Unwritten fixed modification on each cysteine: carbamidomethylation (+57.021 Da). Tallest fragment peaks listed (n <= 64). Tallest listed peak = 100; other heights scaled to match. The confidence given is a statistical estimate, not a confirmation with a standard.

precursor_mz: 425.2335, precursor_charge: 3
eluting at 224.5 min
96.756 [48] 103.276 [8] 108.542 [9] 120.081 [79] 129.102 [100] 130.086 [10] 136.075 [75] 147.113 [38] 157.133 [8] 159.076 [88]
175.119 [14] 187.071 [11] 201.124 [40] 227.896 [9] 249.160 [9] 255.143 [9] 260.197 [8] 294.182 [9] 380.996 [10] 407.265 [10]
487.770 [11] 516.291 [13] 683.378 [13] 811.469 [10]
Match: DAIYKEFLFK, probability 99%
Chemical formula: C63H92N12O16
Error: +2.5 ppm
Matched intensity: 71%
Backbone bonds with an ion: 7 of 9
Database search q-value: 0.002
Protein: 4a-hydroxytetrahydrobiopterin dehydratase (TRIADDRAFT_63912, B3RTK2)
Neutral mass: 1272.679 Da
What each peak is:
96.756 [48][?] 103.276 [8][?] 108.542 [9][?] 120.081 [79][immonium F] 129.102 [100][y1-18] 130.086 [10][y1-17] 136.075 [75][immonium Y] 147.113 [38][y1] 157.133 [8][?] 159.076 [88][a2]
175.119 [14][?] 187.071 [11][b2] 201.124 [40][?] 227.896 [9][?] 249.160 [9][?] 255.143 [9][?] 260.197 [8][?] 294.182 [9][y2] 380.996 [10][?] 407.265 [10][y3]
487.770 [11][y7^2] 516.291 [13][?] 683.378 [13][y5] 811.469 [10][y6]

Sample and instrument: The sample derives from Trichoplax sp. H2. Sample details: material: whole animals. Protein cleavage by trypsin. Spectra from Q Exactive, fragmentation method HCD.